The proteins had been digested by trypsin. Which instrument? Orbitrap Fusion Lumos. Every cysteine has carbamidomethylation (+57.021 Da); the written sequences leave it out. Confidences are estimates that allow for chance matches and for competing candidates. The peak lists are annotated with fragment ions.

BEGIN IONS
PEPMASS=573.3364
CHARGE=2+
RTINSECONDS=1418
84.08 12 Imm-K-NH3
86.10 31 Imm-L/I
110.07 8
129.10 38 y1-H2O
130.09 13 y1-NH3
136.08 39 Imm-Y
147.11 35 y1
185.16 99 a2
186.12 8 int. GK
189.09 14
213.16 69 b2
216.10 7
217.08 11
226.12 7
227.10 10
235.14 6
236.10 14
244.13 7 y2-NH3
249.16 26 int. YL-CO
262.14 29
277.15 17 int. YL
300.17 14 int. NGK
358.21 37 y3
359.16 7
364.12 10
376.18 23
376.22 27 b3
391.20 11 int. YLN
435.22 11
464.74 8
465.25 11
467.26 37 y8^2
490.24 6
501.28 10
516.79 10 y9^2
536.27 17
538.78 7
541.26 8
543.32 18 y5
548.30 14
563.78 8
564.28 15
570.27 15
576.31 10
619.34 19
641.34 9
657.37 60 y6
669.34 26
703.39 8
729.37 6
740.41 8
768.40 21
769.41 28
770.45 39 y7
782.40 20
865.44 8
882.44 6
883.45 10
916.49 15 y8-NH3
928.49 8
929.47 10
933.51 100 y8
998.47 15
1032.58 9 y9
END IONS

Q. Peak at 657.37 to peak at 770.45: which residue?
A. Taking the difference yields 113.08, in agreement with leucine or isoleucine (L/I), residue mass 113.08.

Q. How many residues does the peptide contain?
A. Its length is 10 residues.

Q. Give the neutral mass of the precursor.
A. The value is 1144.658 Da, the product of (m/z − 1.00728) and 2.

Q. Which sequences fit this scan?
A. IVYLNGKPNK
Assignment confidence: confident

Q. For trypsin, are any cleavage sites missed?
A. No missed sites.

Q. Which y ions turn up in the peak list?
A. y1, y3, y5, y6, y7, y8 and y9.

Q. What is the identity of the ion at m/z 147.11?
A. m/z 147.11 is labelled y1, which refers to the last residue (K), charge 1+.

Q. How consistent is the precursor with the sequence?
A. Expected m/z 573.3375; deviation -1.9 ppm.